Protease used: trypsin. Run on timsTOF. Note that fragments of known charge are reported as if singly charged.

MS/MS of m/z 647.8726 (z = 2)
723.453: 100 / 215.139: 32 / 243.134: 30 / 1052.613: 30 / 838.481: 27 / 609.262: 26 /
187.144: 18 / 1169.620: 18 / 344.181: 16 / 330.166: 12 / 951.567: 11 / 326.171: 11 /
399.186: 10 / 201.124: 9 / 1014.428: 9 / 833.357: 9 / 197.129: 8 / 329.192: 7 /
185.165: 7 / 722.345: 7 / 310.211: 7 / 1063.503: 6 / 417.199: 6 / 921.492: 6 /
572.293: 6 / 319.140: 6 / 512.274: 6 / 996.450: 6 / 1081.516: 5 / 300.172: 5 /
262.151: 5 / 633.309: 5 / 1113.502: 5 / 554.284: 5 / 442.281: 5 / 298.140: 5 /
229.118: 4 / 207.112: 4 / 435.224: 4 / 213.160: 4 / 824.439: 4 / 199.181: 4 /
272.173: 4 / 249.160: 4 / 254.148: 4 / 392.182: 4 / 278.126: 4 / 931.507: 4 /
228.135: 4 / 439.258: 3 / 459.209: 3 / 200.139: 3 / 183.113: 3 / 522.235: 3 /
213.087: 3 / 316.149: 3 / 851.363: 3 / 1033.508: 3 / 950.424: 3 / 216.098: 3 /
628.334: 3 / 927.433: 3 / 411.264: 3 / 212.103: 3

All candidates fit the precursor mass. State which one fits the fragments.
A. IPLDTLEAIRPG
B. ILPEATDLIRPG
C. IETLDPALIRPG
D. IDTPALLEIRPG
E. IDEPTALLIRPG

C, IETLDPALIRPG. Matched b and y fragment ions: 3 for A, 2 for B, 9 for C, 4 for D and 3 for E.

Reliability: high, 99%
Matched peaks:
201.124: internal LD-CO
213.087: internal DP
215.139: a2
229.118: internal LD
243.134: b2
326.171: b3-H2O
329.192: y3
330.166: internal TLD
344.181: b3
439.258: b4-H2O
442.281: y4
459.209: internal ETLD
554.284: b5-H2O
572.293: b5
723.453: y7
838.481: y8
951.567: y9
1052.613: y10